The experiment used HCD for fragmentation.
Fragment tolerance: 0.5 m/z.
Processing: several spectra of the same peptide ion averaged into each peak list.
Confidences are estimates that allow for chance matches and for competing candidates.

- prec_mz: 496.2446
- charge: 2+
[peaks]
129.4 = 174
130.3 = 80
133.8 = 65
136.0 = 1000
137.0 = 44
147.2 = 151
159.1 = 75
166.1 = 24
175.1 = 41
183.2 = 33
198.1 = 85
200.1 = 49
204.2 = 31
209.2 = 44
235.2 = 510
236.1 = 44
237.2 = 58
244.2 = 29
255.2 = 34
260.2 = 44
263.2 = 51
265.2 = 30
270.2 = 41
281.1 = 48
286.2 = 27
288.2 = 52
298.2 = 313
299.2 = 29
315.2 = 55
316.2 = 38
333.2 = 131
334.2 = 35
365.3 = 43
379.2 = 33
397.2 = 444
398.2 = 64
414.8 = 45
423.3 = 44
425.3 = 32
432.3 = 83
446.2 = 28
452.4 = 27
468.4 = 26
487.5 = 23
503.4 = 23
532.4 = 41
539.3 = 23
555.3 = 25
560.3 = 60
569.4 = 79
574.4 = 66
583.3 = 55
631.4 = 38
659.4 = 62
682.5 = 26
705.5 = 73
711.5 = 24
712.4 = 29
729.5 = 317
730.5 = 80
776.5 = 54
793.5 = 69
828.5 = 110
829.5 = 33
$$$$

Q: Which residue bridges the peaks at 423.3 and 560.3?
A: A difference of 137.0 is observed; it matches histidine (H), residue mass 137.1.

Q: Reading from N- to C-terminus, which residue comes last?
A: Residue: lysine (K).

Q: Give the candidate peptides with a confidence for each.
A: YVC[Carbamidomethyl]HVWK
Confidence: very high, 99%

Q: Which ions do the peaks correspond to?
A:
mz,ion
147.2,y1 +K
333.2,y2 +W
432.3,y3 +V
569.4,y4 +H
729.5,y5 +C[Carbamidomethyl]
828.5,y6 +V
263.2,b2 +YV
423.3,b3 +C[Carbamidomethyl]
560.3,b4 +H
659.4,b5 +V
712.4,y5-NH3
235.2,a2
631.4,a5
159.1,imm. W
730.5,y5+i
829.5,y6+i

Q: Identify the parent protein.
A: DIMBOA UDP-glucosyltransferase BX8 (Bx8, Q8W2B7), residues 388 to 394.

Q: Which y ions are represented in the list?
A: y1, y2, y3, y4, y5 and y6.

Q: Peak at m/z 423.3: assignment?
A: You are looking at b3 at m/z 423.3, which corresponds to the first 3 residues (YVC), charge 1+.